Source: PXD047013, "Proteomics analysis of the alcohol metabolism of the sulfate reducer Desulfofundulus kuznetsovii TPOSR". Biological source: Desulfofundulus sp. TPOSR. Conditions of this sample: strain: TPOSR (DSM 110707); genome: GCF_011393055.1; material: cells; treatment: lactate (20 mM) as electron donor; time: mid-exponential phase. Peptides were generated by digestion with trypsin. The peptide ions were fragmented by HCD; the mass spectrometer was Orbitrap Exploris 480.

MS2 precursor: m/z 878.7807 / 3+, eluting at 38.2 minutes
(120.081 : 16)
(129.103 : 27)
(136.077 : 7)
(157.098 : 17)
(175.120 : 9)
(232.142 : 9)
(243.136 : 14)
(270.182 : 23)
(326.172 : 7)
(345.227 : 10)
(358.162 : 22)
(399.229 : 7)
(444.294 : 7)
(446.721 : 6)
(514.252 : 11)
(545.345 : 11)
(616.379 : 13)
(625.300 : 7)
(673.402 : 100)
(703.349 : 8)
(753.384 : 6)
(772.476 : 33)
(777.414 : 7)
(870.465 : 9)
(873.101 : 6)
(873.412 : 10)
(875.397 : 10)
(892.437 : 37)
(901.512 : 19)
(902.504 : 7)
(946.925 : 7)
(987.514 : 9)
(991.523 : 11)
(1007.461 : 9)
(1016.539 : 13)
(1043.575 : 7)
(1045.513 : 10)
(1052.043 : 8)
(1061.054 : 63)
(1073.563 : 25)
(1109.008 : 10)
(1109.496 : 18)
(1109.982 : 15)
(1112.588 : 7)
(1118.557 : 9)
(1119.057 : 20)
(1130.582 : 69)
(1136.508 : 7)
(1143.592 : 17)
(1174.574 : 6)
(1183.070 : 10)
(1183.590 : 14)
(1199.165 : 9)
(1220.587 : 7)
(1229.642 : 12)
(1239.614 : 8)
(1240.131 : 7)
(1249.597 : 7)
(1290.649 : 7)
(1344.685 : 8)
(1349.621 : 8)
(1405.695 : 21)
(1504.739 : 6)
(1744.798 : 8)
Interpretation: GVLEDPGRYGVFDVGGDEVGATVLGR - 99%
Molecular formula: C115H180N32O39
Calculated mass: 2633.3085 Da
Cleavages seen: 19 of 25
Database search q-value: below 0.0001
Protein match: CobQ/CobB/MinD/ParA nucleotide binding domain-containing protein (SAMN02745219_02228, A0A1M6I797)
Location: 86-111
Neutral mass: 2633.320 Da
Fragment ions: 175.120 y1 +R; 232.142 y2 +G; 345.227 y3 +L; 444.294 y4 +V; 545.345 y5 +T; 616.379 y6 +A; 673.402 y7 +G; 772.476 y8 +V; 901.512 y9 +E; 1016.539 y10 +D; 1073.563 y11 +G; 1130.582 y12 +G; 1229.642 y13 +V; 1344.685 y14 +D; 1061.054 y21++; 1118.557 y22++ +D; 1183.070 y23++ +E; 1239.614 y24++ +L; 157.098 b2 +GV; 270.182 b3 +L; 399.229 b4 +E; 514.252 b5 +D; 1143.592 b11; 1290.649 b12 +F; 1405.695 b13 +D; 703.349 b13++; 1504.739 b14 +V; 1045.513 b21++; 1112.588 y12-H2O; 1052.043 y21-H2O++; 1174.574 y23-NH3++; 129.103 a2; 873.101 precursor-NH3+++; 243.136 internal LE; 358.162 internal LED; 120.081 Imm-F; 136.077 Imm-Y; 1119.057 y22++ M+1